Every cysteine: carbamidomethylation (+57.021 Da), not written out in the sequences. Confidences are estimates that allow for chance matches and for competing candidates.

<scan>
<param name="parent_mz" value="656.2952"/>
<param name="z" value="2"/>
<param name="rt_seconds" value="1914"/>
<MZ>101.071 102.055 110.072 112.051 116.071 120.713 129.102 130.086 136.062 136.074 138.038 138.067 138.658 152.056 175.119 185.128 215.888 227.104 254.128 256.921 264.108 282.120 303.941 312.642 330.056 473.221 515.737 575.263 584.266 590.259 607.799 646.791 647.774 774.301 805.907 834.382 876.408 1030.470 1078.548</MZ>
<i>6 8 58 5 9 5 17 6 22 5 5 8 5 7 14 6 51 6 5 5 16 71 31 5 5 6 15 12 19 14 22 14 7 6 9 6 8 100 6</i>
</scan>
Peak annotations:
- 175.12: y1+ +R
- 1030.47: y8+
- 515.74: y8++
- 584.27: y9++ +H
- 282.12: b3+ +SGH
- 575.26: y9-H2O++
- 264.11: b3-H2O+
- 254.13: a3+
- 647.77: parent-NH3++
- 227.10: int. PE
- 102.06: imm(E)
- 110.07: imm(H)
Leading candidate: SGHPEEEELER 90%
PTMs: none
Formula: C53H82N16O23
Calculated monoisotopic mass: 1310.5739 Da
Error: +1.5 ppm
Source protein: Partitioning defective 3 homolog B (Pard3b, Q9CSB4)
Position in protein: 897-907
Neutral mass: 1310.576 Da

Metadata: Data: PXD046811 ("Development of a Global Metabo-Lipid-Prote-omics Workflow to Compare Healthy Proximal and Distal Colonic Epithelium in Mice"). Organism(s): Mus musculus. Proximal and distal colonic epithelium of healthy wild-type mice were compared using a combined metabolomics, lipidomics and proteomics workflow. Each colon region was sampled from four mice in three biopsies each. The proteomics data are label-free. Conditions of this sample: genotype: wild type; health: healthy. Proteins were subjected to digestion with trypsin. Acquisition: HCD on Q Exactive HF-X.